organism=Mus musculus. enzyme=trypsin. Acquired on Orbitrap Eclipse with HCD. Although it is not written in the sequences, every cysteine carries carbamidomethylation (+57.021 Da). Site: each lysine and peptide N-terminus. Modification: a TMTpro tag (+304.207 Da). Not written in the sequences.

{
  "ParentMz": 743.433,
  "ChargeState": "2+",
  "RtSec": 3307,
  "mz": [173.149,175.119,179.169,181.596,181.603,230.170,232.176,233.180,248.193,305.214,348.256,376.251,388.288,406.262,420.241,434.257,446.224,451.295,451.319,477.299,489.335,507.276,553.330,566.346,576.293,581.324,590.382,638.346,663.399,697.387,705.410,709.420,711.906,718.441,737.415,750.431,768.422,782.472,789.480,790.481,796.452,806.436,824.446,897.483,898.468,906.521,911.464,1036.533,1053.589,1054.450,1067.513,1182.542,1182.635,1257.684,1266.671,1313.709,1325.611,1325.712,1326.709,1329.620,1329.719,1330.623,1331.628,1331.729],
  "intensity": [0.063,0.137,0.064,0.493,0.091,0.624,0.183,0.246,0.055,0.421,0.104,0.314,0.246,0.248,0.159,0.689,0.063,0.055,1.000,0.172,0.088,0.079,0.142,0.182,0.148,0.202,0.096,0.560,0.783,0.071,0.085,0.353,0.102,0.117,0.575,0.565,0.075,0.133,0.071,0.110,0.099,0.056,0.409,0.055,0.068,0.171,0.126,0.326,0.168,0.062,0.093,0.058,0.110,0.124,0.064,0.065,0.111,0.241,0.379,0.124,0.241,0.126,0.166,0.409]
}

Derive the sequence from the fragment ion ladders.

Precursor m/z = 743.433, charge = 2+, neutral mass = 1484.851 Da.

y fragments, read from the C-terminus, starting with one water and one proton (19.018):
y1 451.319: +432.301 = K(+304.21)
y2 566.346: +115.027 = D
y3 697.387: +131.041 = M
y4 768.422: +71.035 = A
What is left from the last y ion to MH+: 717.44 = a gap (residues unknown)

b ladder from the N-terminus, baseline proton = 1.007:
b1 376.251: +375.244 = A with the terminal +304.21
b2 477.299: +101.048 = T
b3 590.382: +113.083 = L/I
b4 718.441: +128.059 = Q
b5 789.480: +71.039 = A
Last b ion to whole peptide (MH+, less water): 678.37 = a gap (residues unknown)

The match is ATLQAMDK (calculated mass 1484.852 Da). The steps do not tell L from I, so the letters chosen there are not shown by the ladders.

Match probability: 0.99
Annotated peaks: 451.319 y1 +K; 566.346 y2 +D; 697.387 y3 +M; 768.422 y4 +A; 376.251 b1 +A; 477.299 b2 +T; 590.382 b3 +L; 718.441 b4 +Q; 789.480 b5 +A; 348.256 a1; 305.214 intact tag